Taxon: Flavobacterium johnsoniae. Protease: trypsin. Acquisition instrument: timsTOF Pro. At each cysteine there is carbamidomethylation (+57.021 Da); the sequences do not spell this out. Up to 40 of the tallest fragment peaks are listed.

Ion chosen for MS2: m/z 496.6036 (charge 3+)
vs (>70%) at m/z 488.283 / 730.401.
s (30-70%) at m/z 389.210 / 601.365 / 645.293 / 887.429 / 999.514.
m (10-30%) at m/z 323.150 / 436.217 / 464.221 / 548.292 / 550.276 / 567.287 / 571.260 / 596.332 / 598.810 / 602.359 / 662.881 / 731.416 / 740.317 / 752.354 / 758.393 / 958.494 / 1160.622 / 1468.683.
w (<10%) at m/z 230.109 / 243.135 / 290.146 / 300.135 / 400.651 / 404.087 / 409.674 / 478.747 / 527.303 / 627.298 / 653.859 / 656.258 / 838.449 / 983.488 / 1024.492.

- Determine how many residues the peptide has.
  It has 12 residues.

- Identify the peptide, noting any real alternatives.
  YKTHDIEIVVDR
Match confidence: 99%

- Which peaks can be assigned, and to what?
  - 290.146: y2
- 389.210: y3
- 488.283: y4
- 601.365: y5
- 730.401: y6
- 548.292: y9^2
- 598.810: y10^2
- 645.293: b5
- 323.150: b5^2
- 758.393: b6
- 887.429: b7
- 653.859: y11-18^2
- 627.298: b5-18
- 983.488: b8-17
- 243.135: int IE

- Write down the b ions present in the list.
  b5, b6 and b7.